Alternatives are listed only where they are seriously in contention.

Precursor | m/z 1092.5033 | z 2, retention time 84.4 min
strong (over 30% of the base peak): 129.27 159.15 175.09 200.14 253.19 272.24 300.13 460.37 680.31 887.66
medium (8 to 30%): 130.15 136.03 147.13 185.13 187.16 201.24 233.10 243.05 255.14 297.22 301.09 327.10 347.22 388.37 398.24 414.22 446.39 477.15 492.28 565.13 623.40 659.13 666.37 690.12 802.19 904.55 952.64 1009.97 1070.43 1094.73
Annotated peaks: 175.09 y1; 347.22 y3; 460.37 y4; 623.40 y5; 680.31 y6; 1094.73 y10; 300.13 b2; 272.24 a2; 136.03 imm. Y
Peptide matches:
* WIAQTDFNNDEAVGYLGDR - high
Elemental formula: C96H138N26O33 | Precursor error: +0.0 ppm | Explained intensity: 33% | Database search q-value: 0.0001 | Species: Mycolicibacterium smegmatis | Residues the ladder does not order: W1-I2, A3-N9, D10-V13, G17-D18

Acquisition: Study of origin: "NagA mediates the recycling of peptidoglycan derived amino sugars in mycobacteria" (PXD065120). The sample comes from Mycolicibacterium smegmatis. Conditions of this sample: material: whole cells; medium: Middlebrook 7H9; time: mid-exponential phase (OD600 0.8); genotype: wild type. Cleavage enzyme: trypsin. What were the spectra measured on? Orbitrap Fusion. Fragment tolerance: 0.5 m/z.